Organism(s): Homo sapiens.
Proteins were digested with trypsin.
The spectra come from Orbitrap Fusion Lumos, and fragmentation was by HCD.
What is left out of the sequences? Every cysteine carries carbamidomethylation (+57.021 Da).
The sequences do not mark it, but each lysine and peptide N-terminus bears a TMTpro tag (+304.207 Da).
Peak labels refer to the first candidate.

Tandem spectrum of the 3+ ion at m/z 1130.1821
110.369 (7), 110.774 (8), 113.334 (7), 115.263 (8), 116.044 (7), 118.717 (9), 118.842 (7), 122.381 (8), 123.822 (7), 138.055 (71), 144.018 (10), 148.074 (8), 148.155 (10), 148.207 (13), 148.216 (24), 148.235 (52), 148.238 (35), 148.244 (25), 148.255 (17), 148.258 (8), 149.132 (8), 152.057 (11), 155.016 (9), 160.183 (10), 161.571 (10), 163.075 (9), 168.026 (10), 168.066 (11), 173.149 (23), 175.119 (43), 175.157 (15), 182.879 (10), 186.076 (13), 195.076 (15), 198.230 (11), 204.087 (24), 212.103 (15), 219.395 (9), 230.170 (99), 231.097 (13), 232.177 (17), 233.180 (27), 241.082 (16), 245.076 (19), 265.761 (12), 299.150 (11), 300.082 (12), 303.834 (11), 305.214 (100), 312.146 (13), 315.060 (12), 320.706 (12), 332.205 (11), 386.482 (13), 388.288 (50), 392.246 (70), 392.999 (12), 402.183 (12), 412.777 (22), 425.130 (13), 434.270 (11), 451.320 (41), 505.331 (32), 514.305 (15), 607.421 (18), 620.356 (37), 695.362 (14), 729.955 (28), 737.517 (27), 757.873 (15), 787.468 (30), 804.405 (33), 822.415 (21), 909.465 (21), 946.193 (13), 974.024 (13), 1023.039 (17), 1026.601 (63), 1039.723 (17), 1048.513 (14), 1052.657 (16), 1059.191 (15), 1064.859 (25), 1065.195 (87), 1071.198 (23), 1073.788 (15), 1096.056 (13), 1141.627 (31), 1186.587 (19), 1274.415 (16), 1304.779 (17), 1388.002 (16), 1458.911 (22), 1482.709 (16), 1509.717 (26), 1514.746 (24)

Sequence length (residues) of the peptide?
Its length is 19 residues.

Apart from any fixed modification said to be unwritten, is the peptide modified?
Yes, namely phosphorylation on S4 and phosphorylation on S7.

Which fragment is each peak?
cleaved tag: 305.214
b1: 392.246
y1: 451.320
b2: 505.331
y2: 607.421
b3: 620.356
y6^2: 729.955
y7^2: 787.468
b5-98: 804.405
y10^2: 974.024
y3: 1039.723
y12^2: 1096.056
y6: 1458.911

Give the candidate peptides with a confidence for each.
1. SLDS(ph)DES(ph)EDEEDDYQQKRK, firm, 99%

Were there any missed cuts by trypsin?
2; cleavage was missed after K17 and R18.

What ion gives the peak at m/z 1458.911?
At m/z 1458.911: y6, corresponding to the last 6 residues (YQQKRK), charge 1+.